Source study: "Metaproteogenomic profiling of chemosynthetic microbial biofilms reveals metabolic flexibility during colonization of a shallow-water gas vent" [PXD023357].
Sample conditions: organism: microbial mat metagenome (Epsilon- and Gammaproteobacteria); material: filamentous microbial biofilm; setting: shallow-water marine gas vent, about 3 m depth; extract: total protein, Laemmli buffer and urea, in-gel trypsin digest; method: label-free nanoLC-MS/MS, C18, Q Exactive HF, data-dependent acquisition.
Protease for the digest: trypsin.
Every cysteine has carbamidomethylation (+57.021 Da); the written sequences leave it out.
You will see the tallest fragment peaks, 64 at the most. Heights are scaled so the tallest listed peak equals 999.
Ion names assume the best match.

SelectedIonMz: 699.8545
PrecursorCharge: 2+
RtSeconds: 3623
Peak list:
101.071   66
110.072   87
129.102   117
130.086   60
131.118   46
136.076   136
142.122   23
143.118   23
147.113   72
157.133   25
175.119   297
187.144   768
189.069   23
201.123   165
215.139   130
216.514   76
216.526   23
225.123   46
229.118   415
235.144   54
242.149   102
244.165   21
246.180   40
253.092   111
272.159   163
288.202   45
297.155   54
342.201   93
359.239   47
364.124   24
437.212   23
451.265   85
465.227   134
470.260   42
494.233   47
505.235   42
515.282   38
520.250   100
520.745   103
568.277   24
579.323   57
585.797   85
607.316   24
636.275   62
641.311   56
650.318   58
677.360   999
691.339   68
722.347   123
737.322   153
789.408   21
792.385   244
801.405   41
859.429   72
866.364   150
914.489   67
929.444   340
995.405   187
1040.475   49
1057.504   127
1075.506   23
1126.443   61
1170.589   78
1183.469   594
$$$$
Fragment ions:
ion	m/z
y1	175.119
y2	288.202
y3	451.265
y5	677.360
y6	792.385
y7	929.444
y7++	465.227
y8	1057.504
y9	1170.589
y9++	585.797
y10++	650.318
b2	229.118
b3	342.201
b4	470.260
b5	607.316
b6	722.347
y8-NH3	1040.475
y8-H2O++	520.250
y8-NH3++	520.745
y10-H2O++	641.311
a2	201.123
a5	579.323
parent-NH3++	691.339
internal LQ	242.149
internal HD	253.092
internal LQHD	494.233
immonium Q	101.071
immonium H	110.072
immonium Y	136.076
Top candidate: VELQHDPEYIR [secure]
Error: +0.4 ppm
Share of listed intensity explained: 56%
Backbone bonds with an ion: 9 of 10
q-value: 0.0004
Measured neutral mass: 1397.694 Da